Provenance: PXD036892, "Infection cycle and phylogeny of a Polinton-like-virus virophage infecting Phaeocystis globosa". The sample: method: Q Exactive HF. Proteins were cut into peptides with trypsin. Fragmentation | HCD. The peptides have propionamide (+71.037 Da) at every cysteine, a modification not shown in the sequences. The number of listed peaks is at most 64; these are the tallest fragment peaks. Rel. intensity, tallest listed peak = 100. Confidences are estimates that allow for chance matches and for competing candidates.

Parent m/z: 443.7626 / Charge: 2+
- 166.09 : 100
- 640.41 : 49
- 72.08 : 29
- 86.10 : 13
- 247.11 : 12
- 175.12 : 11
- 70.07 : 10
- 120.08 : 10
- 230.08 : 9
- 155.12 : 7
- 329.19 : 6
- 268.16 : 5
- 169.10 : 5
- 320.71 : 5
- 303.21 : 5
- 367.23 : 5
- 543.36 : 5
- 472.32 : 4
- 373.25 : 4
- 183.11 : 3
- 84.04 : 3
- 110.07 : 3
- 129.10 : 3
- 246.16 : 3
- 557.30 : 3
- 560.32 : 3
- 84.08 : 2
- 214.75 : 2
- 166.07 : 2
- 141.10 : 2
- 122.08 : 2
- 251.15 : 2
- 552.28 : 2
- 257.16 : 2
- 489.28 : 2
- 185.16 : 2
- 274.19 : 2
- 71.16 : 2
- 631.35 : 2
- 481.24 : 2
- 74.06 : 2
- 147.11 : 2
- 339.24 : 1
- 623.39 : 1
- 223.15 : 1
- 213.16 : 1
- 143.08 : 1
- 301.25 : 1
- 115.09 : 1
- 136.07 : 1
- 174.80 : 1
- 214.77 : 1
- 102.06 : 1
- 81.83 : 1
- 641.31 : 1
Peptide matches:
1) VM(+15.99)PAVVVR (prob. 99%)
Elemental formula: C39H71N11O10S | Monoisotopic mass: 885.5106 Da | Precursor error: +0.0 ppm
Labelled peaks: 175.12 [y1+] | 274.19 [y2+] | 373.25 [y3+] | 472.32 [y4+] | 543.36 [y5+] | 640.41 [y6+] | 320.71 [y6++] | 247.11 [b2+] | 257.16 [y2-NH3+] | 623.39 [y6-NH3+] | 183.11 [b2-CH4SO+] | 268.16 [internal-PAV] | 367.23 [internal-PAVV] | 70.07 [immonium P] | 72.08 [immonium V]